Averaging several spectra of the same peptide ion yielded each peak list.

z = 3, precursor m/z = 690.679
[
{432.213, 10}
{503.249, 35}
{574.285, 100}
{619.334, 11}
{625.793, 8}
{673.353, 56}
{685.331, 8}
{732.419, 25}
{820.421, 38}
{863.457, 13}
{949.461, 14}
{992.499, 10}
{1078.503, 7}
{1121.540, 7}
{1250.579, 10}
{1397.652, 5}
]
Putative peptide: VKDYLLMEEEFVAAQER
Confidence: 99%
Alternatives: none close
Modifications: none | Backbone bonds with an ion: 10 of 16 | Order not shown by the fragments: V1-L5, Q15-R17
Fragment annotation: y3 at 432.213 | y4 at 503.249 | y5 at 574.285 | b5 at 619.334 | b10^2+ at 625.793 | y6 at 673.353 | b6 at 732.419 | y7 at 820.421 | b7 at 863.457 | y8 at 949.461 | b8 at 992.499 | y9 at 1078.503 | b9 at 1121.540 | b10 at 1250.579 | b11 at 1397.652

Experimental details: Taxon: Zea mays. Tandem mass spectra were obtained by CID.